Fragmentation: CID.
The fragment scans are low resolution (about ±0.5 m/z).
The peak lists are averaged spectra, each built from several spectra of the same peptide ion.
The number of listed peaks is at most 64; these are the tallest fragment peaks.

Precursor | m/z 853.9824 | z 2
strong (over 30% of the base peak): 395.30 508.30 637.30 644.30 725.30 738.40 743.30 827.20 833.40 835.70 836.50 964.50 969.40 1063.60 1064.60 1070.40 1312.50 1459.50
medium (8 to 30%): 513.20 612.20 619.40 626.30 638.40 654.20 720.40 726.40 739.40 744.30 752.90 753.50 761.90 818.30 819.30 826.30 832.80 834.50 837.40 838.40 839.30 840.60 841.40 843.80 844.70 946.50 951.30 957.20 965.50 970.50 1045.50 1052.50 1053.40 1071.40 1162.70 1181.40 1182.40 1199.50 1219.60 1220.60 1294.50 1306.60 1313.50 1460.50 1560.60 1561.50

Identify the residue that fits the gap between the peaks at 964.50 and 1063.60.
Subtraction gives 99.10, which matches the residue mass of valine (V) (99.07).

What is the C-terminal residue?
It is lysine (K).

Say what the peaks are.
964.50 is y8, 1063.60 is y9, 738.40 is y6, 969.40 is b10, 637.30 is y5, 1312.50 is b13, 725.30 is b8-H2O, 743.30 is b8, 1070.40 is b11, 395.30 is y3, 508.30 is y4, 1064.60 is y9 isotope, 644.30 is b7, 1459.50 is b14, 965.50 is y8 isotope, 626.30 is b7-H2O, 838.40 is b9-H2O, 1219.60 is y11, 739.40 is y6 isotope, 1052.50 is b11-H2O, 1313.50 is b13 isotope, 1199.50 is b12, 970.50 is b10 isotope, 720.40 is y6-H2O, 818.30 is y15++, 1162.70 is y10, 761.90 is y14++, 1560.60 is b15, 839.30 is b9-H2O isotope, 1460.50 is b14 isotope, 1306.60 is y12, 1071.40 is b11 isotope, 946.50 is y8-H2O, 1045.50 is y9-H2O, 1561.50 is b15 isotope, 744.30 is b8 isotope, 1220.60 is y11 isotope, 638.40 is y5 isotope, 1053.40 is b11-H2O isotope, 726.40 is b8-H2O isotope

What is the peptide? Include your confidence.
AISESGVVLITELFTK [confident]

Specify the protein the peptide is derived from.
Liver carboxylesterase B-1 (Q63010), residues 243 to 258.

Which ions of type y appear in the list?
y3, y4, y5, y6, y8, y9, y10, y11, y12, y14 and y15.

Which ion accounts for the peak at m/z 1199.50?
Ion b12 is the peak at m/z 1199.50: the first 12 residues (AISESGVVLITE), charge 1+.

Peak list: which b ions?
b7, b8, b10, b11, b12, b13, b14 and b15.